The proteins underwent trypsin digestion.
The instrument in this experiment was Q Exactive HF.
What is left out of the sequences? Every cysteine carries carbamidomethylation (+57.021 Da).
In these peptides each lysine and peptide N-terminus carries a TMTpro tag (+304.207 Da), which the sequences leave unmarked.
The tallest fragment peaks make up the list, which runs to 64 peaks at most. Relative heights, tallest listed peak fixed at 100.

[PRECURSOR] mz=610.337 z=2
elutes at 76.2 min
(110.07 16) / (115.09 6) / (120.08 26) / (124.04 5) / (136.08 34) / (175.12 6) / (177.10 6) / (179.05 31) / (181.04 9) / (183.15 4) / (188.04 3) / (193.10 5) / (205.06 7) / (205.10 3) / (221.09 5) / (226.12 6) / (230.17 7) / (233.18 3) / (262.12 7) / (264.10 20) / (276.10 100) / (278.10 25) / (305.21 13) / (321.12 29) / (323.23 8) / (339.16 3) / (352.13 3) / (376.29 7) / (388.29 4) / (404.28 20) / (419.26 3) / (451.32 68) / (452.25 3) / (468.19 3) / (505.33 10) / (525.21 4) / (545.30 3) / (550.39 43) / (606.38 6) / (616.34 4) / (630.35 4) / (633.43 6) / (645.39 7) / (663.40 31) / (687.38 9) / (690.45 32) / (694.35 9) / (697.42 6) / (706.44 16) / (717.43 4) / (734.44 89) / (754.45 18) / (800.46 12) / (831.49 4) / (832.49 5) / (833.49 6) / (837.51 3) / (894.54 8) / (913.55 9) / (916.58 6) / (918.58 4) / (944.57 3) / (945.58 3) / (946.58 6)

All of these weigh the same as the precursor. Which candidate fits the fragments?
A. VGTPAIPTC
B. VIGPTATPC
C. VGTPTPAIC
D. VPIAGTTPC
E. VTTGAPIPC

E

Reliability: 0.99
Identified fragments:
y2: 276.10
b5: 734.44
b4: 663.40
y1: 179.05
b1: 404.28
a5: 706.44
cleaved tag: 305.21
b2: 505.33
a1: 376.29
b4-H2O: 645.39
b3: 606.38
int. GAP: 226.12
a7: 916.58
b6: 831.49
b7 isotope: 945.58
b7: 944.57